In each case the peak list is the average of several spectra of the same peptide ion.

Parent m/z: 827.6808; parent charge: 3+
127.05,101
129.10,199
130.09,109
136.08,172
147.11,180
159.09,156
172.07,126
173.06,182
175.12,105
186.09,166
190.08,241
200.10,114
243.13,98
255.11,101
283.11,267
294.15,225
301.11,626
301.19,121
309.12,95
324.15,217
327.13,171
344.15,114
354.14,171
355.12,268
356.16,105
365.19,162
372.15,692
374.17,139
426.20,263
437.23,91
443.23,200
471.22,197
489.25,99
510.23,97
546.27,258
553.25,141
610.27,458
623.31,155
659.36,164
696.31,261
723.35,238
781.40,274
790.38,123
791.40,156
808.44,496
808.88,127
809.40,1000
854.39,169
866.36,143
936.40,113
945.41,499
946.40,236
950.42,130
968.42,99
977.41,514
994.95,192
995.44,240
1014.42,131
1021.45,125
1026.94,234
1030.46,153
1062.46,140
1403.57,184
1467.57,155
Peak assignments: 129.10 is y1-H2O | 130.09 is y1-NH3 | 147.11 is y1 | 172.07 is b2 | 283.11 is b3-NH3 | 294.15 is y2 | 301.19 is y3-CH4SO | 354.14 is b4-NH3 | 365.19 is y3 | 489.25 is y5-CH4SO | 510.23 is b6-NH3 | 546.27 is y6-CH4SO | 553.25 is y5 | 610.27 is y6 | 659.36 is y7-CH4SO | 723.35 is y7 | 790.38 is y8-CH4SO | 854.39 is y8 | 950.42 is y9-CH4SO | 1014.42 is y9 | 1021.45 is y10-CH4SO
Top hit: NGQAVGTNTIGSSE(+79.97)AC(+57.02)MLGGMAM(+15.99)K - very likely
Modified residues: phosphorylation on E14, carbamidomethylation on C16 and oxidation on M23
Elemental formula: C94H162N29O39PS4
Calculated mass: 2480.0205 Da
Backbone bonds with an ion: 9 of 23
Order not shown by the fragments: N1-G2, Q3-A15, G20-M21

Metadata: The sample is from Escherichia coli. Fragmentation | HCD.